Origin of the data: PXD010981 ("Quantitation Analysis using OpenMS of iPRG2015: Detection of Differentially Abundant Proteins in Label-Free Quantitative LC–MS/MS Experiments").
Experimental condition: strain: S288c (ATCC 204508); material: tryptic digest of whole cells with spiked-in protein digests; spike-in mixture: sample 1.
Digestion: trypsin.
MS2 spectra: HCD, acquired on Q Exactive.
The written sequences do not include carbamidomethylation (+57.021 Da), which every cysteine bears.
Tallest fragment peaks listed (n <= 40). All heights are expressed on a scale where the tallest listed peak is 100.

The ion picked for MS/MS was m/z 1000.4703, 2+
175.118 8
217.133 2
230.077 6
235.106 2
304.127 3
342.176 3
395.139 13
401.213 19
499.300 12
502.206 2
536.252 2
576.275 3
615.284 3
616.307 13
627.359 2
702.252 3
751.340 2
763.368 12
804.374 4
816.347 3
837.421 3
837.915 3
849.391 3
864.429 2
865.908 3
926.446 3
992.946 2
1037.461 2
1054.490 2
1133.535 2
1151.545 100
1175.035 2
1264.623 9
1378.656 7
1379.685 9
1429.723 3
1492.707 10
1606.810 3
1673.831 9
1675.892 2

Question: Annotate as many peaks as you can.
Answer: 175.118 y1 +R | 401.213 y3 +PE | 616.307 y5 +SQ | 763.368 y6 +F | 926.446 y7 +Y | 1054.490 y8 +Q | 1151.545 y9 +P | 576.275 y9^2 | 1264.623 y10 +L | 1378.656 y11 +N | 1492.707 y12 +N | 235.106 b2 +YA | 395.139 b3 +C | 849.391 b7 | 1037.461 y8-NH3 | 1133.535 y9-H2O | 342.176 int LNN | 502.206 int CLNN | 536.252 int PQYF | 751.340 int PQYFSQ

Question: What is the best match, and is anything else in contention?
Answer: YACLNNLPQYFSQPER, 0.99

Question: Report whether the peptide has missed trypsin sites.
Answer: There are none.